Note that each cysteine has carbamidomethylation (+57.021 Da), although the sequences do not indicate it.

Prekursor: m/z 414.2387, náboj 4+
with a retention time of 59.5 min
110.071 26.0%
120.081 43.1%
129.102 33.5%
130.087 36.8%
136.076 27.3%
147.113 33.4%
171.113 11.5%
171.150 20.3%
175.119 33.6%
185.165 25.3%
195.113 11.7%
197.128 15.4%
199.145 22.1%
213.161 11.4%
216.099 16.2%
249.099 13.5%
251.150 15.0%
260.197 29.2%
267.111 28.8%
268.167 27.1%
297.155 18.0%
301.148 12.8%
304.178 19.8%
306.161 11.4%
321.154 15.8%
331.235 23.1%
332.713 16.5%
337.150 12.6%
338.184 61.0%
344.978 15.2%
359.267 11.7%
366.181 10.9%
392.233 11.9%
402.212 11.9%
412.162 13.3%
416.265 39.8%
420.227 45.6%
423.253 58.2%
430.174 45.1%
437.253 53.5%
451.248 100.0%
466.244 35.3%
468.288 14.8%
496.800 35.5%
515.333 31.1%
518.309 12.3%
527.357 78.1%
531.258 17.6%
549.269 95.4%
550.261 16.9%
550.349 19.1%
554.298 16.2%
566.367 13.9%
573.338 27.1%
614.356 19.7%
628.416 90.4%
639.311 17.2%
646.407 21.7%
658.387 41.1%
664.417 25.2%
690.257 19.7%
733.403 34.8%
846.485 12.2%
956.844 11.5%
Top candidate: KGSFEIGGTIHPVAIK (99%)
Mods: none
Formula: C76H124N20O21
Monoisotopic mass: 1652.9250 Da
Error: +0.4 ppm
Matched intensity: 35%
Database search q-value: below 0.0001
Precursor neutral mass: 1652.926 Da
Order not shown by the fragments: K1-F4, G8-I10, P12-V13
Peak identities: 110.071: H immonium, 120.081: F immonium, 129.102: y(1)-H2O+, 130.087: y(1)-NH3+, 147.113: y(1)+, 216.099: GGT internal, 260.197: y(2)+, 268.167: PVA internal, 331.235: y(3)+, 332.713: y(6)++, 392.233: a(4)+, 402.212: b(4)-H2O+, 420.227: b(4)+, 468.288: y(9)++, 496.800: y(10)++, 527.357: y(5)+, 531.258: b(5)-H2O+, 549.269: b(5)+, 664.417: y(6)+
Apparently also in the isolation window: RFFMGNQVLK, charge 3, m/z 413.89; its peaks: 304.178: b(2)+, 359.267: y(3)+, 451.248: b(3)+, 639.311: b(5)+, 658.387: y(6)+

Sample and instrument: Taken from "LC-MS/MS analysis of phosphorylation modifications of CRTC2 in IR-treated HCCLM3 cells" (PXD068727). The sample material stems from Homo sapiens. The sample: strain: HCCLM3; material: cells; treatment: ionizing irradiation; extract: CRTC2 pull-down, tryptic digest. Proteolytic enzyme: trypsin. Fragmentation by HCD; spectra measured on Orbitrap Eclipse.